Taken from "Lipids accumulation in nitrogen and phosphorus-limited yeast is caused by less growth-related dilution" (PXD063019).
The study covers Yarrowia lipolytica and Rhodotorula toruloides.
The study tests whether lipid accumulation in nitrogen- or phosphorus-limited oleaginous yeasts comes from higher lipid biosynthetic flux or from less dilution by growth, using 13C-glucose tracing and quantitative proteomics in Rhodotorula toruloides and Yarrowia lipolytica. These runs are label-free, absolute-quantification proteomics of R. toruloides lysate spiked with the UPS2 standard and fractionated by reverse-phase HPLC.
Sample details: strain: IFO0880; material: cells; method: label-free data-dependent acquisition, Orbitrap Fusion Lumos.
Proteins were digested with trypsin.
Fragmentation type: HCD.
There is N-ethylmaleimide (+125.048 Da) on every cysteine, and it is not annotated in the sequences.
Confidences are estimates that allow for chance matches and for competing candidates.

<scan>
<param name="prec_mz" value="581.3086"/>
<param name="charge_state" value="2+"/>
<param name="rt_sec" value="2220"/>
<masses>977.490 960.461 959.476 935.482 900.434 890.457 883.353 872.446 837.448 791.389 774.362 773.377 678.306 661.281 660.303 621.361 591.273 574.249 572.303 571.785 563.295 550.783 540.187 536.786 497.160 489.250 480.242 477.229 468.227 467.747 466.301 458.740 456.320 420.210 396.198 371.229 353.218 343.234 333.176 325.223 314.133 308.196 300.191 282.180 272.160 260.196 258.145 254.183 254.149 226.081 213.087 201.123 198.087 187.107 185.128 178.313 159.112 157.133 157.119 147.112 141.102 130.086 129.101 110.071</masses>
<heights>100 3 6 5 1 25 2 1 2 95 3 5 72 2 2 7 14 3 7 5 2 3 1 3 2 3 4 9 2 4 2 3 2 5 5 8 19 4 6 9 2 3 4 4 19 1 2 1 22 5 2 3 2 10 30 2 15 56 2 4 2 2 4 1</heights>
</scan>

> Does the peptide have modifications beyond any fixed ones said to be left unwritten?
Negative.

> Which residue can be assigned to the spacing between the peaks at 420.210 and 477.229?
Measured gap 57.019 versus residue mass 57.021: a match to glycine (G).

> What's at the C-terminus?
Lysine, written K.

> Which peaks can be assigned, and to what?
147.112 y1; 333.176 y3; 420.210 y4; 477.229 y5; 591.273 y6; 678.306 y7; 791.389 y8; 396.198 y8^2+; 890.457 y9; 977.490 y10; 489.250 y10^2+; 185.128 b2; 272.160 b3; 371.229 b4; 129.101 y1-H2O; 130.086 y1-NH3; 258.145 y2-H2O; 574.249 y6-NH3; 661.281 y7-NH3; 773.377 y8-H2O; 774.362 y8-NH3; 872.446 y9-H2O; 959.476 y10-H2O; 960.461 y10-NH3; 480.242 y10-H2O^2+; 536.786 y11-H2O^2+; 254.149 b3-H2O; 353.218 b4-H2O; 466.301 b5-H2O; 157.133 a2; 343.234 a4; 572.303 precursor-H2O^2+; 159.112 SV-CO internal; 187.107 SV internal; 201.123 LS internal; 282.180 LSV-H2O internal; 300.191 LSV internal

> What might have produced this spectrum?
ALSVLSNGSGEK
Estimated confidence: 99%

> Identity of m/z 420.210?
m/z 420.210: y4, the last 4 residues (SGEK), charge 1+.

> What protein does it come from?
ubiquitinyl hydrolase 1 (FGENESH: predicted gene_3.166, A0A0K3C824, Rhodotorula toruloides), residues 429 to 440.